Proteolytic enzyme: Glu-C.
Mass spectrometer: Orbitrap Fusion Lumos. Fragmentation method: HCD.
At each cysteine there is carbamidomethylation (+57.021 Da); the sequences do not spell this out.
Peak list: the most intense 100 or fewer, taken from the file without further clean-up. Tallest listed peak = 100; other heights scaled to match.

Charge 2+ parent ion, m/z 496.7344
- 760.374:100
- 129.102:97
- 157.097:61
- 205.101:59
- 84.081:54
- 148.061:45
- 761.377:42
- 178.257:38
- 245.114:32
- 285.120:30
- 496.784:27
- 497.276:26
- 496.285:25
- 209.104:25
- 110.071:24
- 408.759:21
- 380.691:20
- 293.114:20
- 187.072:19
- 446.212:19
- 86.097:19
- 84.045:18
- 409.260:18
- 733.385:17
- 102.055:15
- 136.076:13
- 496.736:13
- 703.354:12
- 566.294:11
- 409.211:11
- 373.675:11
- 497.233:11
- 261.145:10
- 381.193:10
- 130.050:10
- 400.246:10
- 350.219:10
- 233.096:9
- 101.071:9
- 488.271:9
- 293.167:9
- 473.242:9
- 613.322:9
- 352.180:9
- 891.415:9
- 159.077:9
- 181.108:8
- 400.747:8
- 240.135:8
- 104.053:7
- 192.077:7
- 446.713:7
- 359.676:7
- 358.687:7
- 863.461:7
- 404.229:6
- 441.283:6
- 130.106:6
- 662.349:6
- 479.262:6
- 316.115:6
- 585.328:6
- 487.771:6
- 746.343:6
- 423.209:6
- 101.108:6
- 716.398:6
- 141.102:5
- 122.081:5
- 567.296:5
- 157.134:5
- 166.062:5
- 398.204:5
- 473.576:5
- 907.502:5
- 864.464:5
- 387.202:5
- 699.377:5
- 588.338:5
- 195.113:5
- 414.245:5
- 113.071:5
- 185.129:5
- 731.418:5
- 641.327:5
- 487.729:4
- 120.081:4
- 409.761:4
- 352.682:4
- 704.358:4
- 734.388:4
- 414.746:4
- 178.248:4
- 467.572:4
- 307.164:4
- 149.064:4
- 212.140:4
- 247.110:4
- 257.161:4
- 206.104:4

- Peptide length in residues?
  8 residues in total.

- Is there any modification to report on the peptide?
  No, there is none to report.

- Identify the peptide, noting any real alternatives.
  TMGHRYVE (prob. 99%)

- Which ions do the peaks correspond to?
  84.045 [Imm-E-H2O] | 102.055 [Imm-E] | 104.053 [Imm-M] | 110.071 [Imm-H] | 130.050 [y1-H2O] | 136.076 [Imm-Y] | 148.061 [y1] | 149.064 [y1 M+1] | 205.101 [a2] | 206.104 [a2 M+1] | 233.096 [b2] | 352.180 [y5++] | 352.682 [y5++ M+1] | 373.675 [b6++] | 380.691 [y6++] | 381.193 [y6++ M+1] | 423.209 [b7++] | 446.212 [y7++] | 446.713 [y7++ M+1] | 487.729 [parent-H2O++] | 496.736 [parent++] | 497.233 [parent++ M+1] | 566.294 [y4] | 567.296 [y4 M+1] | 703.354 [y5] | 704.358 [y5 M+1] | 746.343 [b6] | 760.374 [y6] | 761.377 [y6 M+1] | 891.415 [y7]

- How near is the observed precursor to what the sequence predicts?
  We calculate m/z 496.7346, so the error is -0.3 ppm.

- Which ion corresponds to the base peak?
  The ion y6 accounts for m/z 760.374: the last 6 residues (GHRYVE), charge 1+.

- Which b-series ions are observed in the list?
  b2, b6 and b7.

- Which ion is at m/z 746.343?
  The ion b6 accounts for m/z 746.343: the first 6 residues (TMGHRY), charge 1+.